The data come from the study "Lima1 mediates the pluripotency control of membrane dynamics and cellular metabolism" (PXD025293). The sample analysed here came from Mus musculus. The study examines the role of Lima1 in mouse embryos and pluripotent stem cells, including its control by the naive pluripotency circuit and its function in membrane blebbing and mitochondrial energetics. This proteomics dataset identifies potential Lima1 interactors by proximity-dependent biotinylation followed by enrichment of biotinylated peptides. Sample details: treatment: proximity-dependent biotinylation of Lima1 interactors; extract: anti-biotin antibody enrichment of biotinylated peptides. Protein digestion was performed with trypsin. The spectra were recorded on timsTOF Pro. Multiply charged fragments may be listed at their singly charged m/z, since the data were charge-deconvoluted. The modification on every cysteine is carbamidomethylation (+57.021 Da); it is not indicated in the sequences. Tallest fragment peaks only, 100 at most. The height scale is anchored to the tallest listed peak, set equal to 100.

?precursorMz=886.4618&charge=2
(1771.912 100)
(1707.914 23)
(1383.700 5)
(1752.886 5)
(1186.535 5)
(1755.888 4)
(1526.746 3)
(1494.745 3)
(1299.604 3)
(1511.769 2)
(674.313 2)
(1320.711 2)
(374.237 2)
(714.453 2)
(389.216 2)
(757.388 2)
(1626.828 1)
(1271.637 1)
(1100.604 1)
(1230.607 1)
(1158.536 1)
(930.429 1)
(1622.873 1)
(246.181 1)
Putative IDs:
  FLQHM[Oxidation]QQEQIVQVK [0.99]
Calculated mass: 1770.9087 Da
Precursor error: +0.2 ppm
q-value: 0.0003
Source protein: Eukaryotic translation initiation factor 2D (Eif2d, Q61211)
Observed mass: 1770.909 Da
Residues whose order the peaks leave open: F1-L2, H4-E8, V13-K14
Explained peaks: 1771.912 -> p; 1383.700 -> y11; 1186.535 -> b9; 1526.746 -> b12; 1494.745 -> y12-NH3; 1299.604 -> b10; 1511.769 -> y12; 374.237 -> y3; 714.453 -> y6; 389.216 -> b3; 1158.536 -> a9; 246.181 -> y2